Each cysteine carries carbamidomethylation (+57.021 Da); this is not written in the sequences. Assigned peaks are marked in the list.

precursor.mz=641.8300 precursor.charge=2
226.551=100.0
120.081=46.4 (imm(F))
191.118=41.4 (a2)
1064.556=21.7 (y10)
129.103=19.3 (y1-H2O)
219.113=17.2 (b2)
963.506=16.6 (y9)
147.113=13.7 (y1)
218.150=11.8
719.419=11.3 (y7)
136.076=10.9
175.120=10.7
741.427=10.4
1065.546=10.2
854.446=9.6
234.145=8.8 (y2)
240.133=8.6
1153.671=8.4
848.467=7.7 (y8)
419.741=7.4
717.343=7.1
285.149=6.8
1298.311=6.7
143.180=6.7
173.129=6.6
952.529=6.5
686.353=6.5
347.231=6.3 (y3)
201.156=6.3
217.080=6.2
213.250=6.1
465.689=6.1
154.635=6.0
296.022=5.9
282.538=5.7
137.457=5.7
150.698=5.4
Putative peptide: AFTDETTGLLSK
Posterior probability: 99%
PTMs: none
Formula: C56H91N13O21
Error: +0.2 ppm
Intensity explained: 42%
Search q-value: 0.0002
From protein: Meiotically up-regulated protein Msb1/Mug8 domain-containing protein (FOMPIDRAFT_1060869, S8E7G0)
Observed mass: 1281.645 Da

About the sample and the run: Organism: Fomitopsis pinicola. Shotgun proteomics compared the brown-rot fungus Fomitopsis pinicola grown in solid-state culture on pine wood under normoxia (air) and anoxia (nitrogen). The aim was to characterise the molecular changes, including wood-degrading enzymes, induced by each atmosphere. Digestion of the proteins employed trypsin. The data come from Orbitrap Exploris 480.